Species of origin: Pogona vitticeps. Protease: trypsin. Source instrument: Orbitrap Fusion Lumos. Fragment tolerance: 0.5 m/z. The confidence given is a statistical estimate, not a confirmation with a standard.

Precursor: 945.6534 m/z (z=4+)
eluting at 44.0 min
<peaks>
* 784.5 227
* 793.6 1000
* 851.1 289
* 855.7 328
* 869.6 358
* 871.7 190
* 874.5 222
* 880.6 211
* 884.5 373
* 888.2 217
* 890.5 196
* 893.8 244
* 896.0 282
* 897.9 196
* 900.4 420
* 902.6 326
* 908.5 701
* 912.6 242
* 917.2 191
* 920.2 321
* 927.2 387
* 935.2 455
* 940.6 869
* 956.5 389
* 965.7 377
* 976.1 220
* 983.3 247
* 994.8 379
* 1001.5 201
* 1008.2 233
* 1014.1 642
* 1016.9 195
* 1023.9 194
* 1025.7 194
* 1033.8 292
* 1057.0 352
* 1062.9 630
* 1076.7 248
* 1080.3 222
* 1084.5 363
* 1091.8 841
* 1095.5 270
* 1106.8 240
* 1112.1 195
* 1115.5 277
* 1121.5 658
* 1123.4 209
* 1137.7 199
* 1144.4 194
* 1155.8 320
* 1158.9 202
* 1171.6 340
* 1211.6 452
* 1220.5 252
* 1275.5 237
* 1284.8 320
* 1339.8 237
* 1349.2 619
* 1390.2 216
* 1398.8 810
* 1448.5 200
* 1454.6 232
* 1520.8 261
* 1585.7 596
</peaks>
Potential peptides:
#1 SSSSASSFGSVVEEQEGGHDDDPGMESQSSSGTPHKR: 99%
Mods: none; Formula: C150H231N47O66S; Calculated mass: 3778.5885 Da; Share of listed intensity explained: 36%; Cleavages seen: 12 of 36; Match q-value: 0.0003; Protein: Rap1 GTPase-activating protein 1 isoform X1 (RAP1GAP, A0ABM5EK50); Location: 661-697; Organism: Pogona vitticeps; Precursor neutral mass: 3778.584 Da
Assignments:
<peaks>
* 784.5 227 "?"
* 793.6 1000 "y15++"
* 851.1 289 "?"
* 855.7 328 "?"
* 869.6 358 "y8+"
* 871.7 190 "?"
* 874.5 222 "?"
* 880.6 211 "?"
* 884.5 373 "?"
* 888.2 217 "?"
* 890.5 196 "?"
* 893.8 244 "?"
* 896.0 282 "?"
* 897.9 196 "?"
* 900.4 420 "?"
* 902.6 326 "?"
* 908.5 701 "y17++"
* 912.6 242 "?"
* 917.2 191 "?"
* 920.2 321 "?"
* 927.2 387 "?"
* 935.2 455 "?"
* 940.6 869 "?"
* 956.5 389 "y9+"
* 965.7 377 "?"
* 976.1 220 "?"
* 983.3 247 "?"
* 994.8 379 "?"
* 1001.5 201 "?"
* 1008.2 233 "?"
* 1014.1 642 "y29+++"
* 1016.9 195 "?"
* 1023.9 194 "?"
* 1025.7 194 "?"
* 1033.8 292 "?"
* 1057.0 352 "?"
* 1062.9 630 "y20++ or y30+++"
* 1076.7 248 "?"
* 1080.3 222 "?"
* 1084.5 363 "y10+"
* 1091.8 841 "y21++"
* 1095.5 270 "?"
* 1106.8 240 "?"
* 1112.1 195 "?"
* 1115.5 277 "?"
* 1121.5 658 "?"
* 1123.4 209 "?"
* 1137.7 199 "b23-H2O++"
* 1144.4 194 "?"
* 1155.8 320 "?"
* 1158.9 202 "?"
* 1171.6 340 "y11+"
* 1211.6 452 "?"
* 1220.5 252 "?"
* 1275.5 237 "?"
* 1284.8 320 "y24++"
* 1339.8 237 "?"
* 1349.2 619 "y25++"
* 1390.2 216 "?"
* 1398.8 810 "y26++"
* 1448.5 200 "y27++"
* 1454.6 232 "?"
* 1520.8 261 "?"
* 1585.7 596 "y15+"
</peaks>